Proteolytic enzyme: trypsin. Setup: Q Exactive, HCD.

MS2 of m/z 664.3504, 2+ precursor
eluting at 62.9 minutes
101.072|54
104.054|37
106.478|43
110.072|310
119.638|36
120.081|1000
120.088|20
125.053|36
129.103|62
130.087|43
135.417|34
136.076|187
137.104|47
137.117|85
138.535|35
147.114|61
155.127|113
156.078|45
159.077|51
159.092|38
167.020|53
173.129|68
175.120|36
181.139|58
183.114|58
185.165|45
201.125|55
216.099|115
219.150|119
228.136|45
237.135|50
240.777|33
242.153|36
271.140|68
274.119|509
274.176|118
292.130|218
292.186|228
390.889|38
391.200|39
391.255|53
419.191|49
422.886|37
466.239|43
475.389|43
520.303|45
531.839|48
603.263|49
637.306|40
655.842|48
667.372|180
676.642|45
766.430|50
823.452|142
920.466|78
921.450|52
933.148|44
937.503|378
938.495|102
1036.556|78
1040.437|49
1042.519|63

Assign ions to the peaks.
mz,ion
155.13,y1 +K[Label:13C(6)15N(2)]
292.19,y2 +H
391.26,y3 +V
520.30,y4 +E
667.37,y5 +F
766.43,y6 +V
823.45,y7 +G
937.50,y8 +N
1036.56,y9 +V
292.13,b3 +GSF
391.20,b4 +V
137.12,y1-H2O
274.18,y2-H2O
920.47,y8-NH3
274.12,b3-H2O
655.84,precursor-NH3(2+)
237.14,internal VH
271.14,internal VNG
110.07,Imm-H
120.08,Imm-F

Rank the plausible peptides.
GSFVNGVFEVHK[Label:13C(6)15N(2)]
Estimated confidence: high, 99%

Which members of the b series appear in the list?
b3 and b4.

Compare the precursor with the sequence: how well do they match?
The error is +3.8 ppm, given a calculated m/z of 664.3479.